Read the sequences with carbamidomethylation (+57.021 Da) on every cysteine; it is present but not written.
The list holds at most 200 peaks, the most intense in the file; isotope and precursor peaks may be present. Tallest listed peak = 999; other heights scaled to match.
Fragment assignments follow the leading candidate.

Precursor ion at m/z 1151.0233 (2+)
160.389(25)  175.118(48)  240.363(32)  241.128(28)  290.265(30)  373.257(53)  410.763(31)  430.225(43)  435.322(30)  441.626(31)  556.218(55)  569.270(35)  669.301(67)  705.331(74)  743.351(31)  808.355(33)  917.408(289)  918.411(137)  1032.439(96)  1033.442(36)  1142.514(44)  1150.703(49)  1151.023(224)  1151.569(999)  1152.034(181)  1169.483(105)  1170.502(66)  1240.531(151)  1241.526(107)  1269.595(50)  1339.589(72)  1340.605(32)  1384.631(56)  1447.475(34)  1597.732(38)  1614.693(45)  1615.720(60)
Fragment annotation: 917.41 is y8 | 1151.02 is p(2+) | 1240.53 is y11 | 918.41 is y8 M+1 | 1241.53 is y11 M+1 | 1169.48 is y10 | 1032.44 is y9 | 705.33 is y6 | 1339.59 is y12 | 669.30 is b6-18 | 1384.63 is b12 | 556.22 is b5-18 | 373.26 is y3 | 1269.60 is b11 | 175.12 is y1 | 1142.51 is p-17(2+) | 1033.44 is y9 M+1
Interpretation: DVEETLFQVAHDPDCGDVVR
ID confidence: 90%
Formula: C97H149N27O36S
Theoretical neutral mass: 2300.0379 Da
Mass error: -2.6 ppm
Backbone bonds with an ion: 8 of 19
Species: Homo sapiens

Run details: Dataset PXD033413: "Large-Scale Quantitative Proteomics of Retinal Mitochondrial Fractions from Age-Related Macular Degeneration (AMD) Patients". Sample from Homo sapiens. The proteins underwent trypsin digestion. Mass spectrometer used: Orbitrap Fusion Lumos.